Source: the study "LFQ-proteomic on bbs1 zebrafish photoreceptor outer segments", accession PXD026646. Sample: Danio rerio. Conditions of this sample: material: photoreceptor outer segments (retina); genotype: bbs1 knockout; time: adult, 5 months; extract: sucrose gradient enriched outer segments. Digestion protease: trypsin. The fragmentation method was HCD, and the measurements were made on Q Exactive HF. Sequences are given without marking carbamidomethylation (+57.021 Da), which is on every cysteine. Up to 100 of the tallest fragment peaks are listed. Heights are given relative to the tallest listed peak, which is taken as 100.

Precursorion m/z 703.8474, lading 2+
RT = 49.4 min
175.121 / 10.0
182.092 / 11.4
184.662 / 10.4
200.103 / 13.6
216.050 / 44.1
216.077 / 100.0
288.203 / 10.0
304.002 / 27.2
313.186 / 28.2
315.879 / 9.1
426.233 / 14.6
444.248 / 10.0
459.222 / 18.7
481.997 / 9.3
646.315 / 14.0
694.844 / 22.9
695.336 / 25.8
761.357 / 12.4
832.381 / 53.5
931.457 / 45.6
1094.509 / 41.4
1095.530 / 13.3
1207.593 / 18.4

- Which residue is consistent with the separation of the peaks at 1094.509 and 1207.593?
  The spacing comes out at 113.084. That corresponds to leucine or isoleucine (L/I), residue mass 113.084.

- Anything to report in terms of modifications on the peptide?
  None.

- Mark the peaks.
  y1 (175.121); b2-H2O (182.092); b2 (200.103); y2 (288.203); b3 (313.186); b4-NH3 (459.222); y5 (646.315); prec-H2O 2+ (694.844); prec-NH3 2+ (695.336); y6 (761.357); y7 (832.381); y8 (931.457); y9 (1094.509); y10 (1207.593)

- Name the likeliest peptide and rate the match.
  QALYVADDNEIR, probability 99%